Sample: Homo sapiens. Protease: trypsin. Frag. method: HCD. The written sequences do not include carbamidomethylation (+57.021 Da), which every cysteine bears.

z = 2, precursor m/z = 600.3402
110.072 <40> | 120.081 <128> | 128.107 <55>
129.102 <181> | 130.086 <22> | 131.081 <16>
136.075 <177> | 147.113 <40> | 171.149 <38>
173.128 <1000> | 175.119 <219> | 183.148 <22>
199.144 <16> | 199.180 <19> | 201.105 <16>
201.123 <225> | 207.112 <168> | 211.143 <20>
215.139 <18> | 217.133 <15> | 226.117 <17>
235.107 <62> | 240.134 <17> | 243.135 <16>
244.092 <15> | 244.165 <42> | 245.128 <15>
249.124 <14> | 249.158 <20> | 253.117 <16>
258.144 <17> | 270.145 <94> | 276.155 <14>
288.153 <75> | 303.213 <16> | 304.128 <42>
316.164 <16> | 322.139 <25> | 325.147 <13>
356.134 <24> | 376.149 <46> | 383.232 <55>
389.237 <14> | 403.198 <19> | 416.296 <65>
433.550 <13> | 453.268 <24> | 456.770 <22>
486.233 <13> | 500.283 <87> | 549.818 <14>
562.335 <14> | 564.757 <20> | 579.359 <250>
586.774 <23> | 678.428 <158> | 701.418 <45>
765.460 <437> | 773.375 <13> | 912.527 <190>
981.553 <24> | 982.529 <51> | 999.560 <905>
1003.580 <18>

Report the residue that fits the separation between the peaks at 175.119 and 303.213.
Observed difference: 128.094. Matching residue: lysine (K). Residue mass: 128.095.

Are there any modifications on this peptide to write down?
No reportable modification.

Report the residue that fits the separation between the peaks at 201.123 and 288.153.
Gap 87.030: serine (S), residue mass 87.032.

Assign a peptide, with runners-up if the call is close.
TVSFSVYLKR
Posterior probability: 0.99
Competing matches: nothing close

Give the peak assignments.
120.081  immonium F
136.075  immonium Y
173.128  a2
175.119  y1
201.123  b2
207.112  internal SF-28
235.107  internal SF
270.145  b3-18
288.153  b3
303.213  y2
304.128  internal SFS-18
322.139  internal SFS
383.232  y6(2+)
416.296  y3
456.770  y7(2+)
500.283  y8(2+)
549.818  y9(2+)
562.335  y4-17
579.359  y4
678.428  y5
765.460  y6
912.527  y7
981.553  y8-18
982.529  y8-17
999.560  y8

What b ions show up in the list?
b2 and b3.

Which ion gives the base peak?
That peak, m/z 173.128, is a2: the first 2 residues (TV), charge 1+, minus CO.